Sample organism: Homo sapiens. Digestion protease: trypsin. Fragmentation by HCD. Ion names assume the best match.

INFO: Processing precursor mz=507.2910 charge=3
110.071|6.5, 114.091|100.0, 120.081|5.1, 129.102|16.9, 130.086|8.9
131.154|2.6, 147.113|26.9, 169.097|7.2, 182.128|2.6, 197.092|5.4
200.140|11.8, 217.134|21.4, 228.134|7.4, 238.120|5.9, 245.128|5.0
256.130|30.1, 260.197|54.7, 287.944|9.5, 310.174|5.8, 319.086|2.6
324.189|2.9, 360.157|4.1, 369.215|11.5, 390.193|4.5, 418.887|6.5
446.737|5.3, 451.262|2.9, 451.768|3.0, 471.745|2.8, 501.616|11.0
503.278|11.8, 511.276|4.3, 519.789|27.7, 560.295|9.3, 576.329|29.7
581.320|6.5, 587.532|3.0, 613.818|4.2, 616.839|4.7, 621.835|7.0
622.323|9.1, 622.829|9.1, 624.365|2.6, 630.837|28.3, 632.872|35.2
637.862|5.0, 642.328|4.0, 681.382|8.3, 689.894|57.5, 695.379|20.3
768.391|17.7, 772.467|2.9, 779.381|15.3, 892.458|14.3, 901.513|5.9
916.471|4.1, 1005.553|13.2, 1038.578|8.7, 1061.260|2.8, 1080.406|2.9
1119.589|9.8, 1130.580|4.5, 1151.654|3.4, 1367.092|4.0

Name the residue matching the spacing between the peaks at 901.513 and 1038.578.
Peak-to-peak difference 137.065; matches histidine (H), residue mass 137.059.

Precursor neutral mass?
The expression (m/z − 1.00728) × 3 evaluates to 1518.851 Da.

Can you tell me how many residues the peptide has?
Length: 12 residues.

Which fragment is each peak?
- y1, 147.11
- y2, 260.20
- y4, 503.28
- y6, 772.47
- y7, 901.51
- y7^2+, 451.26
- y8, 1038.58
- y8^2+, 519.79
- y9, 1151.65
- y9^2+, 576.33
- y10^2+, 632.87
- y11^2+, 689.89
- b2, 256.13
- b3, 369.22
- b10^2+, 630.84
- y1-H2O, 129.10
- y1-NH3, 130.09
- y8-NH3^2+, 511.28
- y10-NH3^2+, 624.37
- y11-NH3^2+, 681.38
- b2-H2O, 238.12
- b10-H2O^2+, 621.84
- b10-NH3^2+, 622.32
- a1, 114.09
- a2, 228.13
- p-NH3^3+, 501.62
- imm(H), 110.07
- y7^2+ isotope, 451.77
- b10-NH3^2+ isotope, 622.83

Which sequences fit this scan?
[+42.0106]-VNLLHERLQDLK [99%]